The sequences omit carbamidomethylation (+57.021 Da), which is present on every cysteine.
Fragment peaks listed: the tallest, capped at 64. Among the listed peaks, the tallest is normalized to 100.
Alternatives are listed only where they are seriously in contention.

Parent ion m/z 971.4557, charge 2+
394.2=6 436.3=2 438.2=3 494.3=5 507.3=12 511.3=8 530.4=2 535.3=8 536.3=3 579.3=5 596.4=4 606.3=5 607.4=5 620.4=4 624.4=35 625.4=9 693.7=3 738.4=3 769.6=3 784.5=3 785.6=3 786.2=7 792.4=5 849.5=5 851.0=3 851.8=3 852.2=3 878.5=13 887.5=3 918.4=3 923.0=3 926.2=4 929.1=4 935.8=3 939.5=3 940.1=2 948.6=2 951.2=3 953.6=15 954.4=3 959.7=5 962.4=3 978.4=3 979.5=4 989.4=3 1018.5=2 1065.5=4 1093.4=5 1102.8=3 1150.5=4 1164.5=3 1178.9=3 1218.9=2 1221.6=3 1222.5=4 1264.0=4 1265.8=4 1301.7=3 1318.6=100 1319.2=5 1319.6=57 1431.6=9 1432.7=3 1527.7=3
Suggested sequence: DAPNLLPGADWGDTCIAR
Estimated probability: 99%
Competing matches: n/a
Calculated monoisotopic mass: 1940.9051 Da
Cleavages seen: 9 of 17
Taxon: Prymnesium parvum
Assignments: [(1318.6, "y12"), (624.4, "b6"), (878.5, "y16 2+"), (1431.6, "y13"), (625.4, "b6 13C"), (511.3, "b5"), (849.5, "b9"), (606.3, "b6-H2O"), (792.4, "y7"), (1093.4, "y9"), (494.3, "b5-NH3"), (620.4, "y5"), (596.4, "a6"), (1432.7, "y13 13C"), (1527.7, "y14-NH3"), (978.4, "y8"), (1221.6, "y11"), (1164.5, "y10")]

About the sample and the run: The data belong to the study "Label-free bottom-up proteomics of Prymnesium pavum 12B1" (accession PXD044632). Taxon: Prymnesium parvum. Digestion: trypsin. Fragmentation: CID; instrument: Orbitrap Fusion. Fragment m/z values are accurate only to about 0.5.